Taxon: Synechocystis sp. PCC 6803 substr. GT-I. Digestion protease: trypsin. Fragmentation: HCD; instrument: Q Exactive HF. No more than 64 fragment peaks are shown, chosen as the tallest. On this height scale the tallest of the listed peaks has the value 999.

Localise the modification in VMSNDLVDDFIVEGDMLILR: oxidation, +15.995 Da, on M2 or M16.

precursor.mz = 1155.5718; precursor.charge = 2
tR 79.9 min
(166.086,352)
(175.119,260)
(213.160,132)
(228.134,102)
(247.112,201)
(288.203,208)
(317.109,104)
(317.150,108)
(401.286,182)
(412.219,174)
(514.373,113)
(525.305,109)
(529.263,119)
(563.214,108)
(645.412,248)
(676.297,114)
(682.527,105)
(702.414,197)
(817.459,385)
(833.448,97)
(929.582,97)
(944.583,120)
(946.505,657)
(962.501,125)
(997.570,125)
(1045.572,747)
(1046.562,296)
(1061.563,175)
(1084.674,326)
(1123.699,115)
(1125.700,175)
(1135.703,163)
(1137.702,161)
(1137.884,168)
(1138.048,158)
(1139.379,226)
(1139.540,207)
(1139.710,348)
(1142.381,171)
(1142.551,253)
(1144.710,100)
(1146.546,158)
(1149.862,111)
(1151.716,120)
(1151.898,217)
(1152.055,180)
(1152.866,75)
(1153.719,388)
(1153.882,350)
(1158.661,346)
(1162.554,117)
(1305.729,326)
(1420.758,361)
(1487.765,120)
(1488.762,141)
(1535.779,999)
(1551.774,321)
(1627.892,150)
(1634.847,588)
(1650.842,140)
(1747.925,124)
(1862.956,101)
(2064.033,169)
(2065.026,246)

The modification is placed on M2, which gives VM(ox)SNDLVDDFIVEGDMLILR. There is a fit between y8 at 946.505, y9 at 1045.572 and y13 at 1535.779 and M2, and none between y8 at 946.505, y9 at 1045.572 and y13 at 1535.779 and M16.

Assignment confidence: very high
Peak annotations:
y1	175.12
internal-LV	213.16
b2	247.11
y2	288.20
internal-SND	317.11
y3	401.29
y4	514.37
b5	563.21
y5	645.41
b6	676.30
y7	817.46
y8	946.51
y9	1045.57
y10	1158.66
y11	1305.73
y12	1420.76
y13	1535.78
y14	1634.85
y15	1747.93
y16	1862.96
y18	2064.03
y18 iso1	2065.03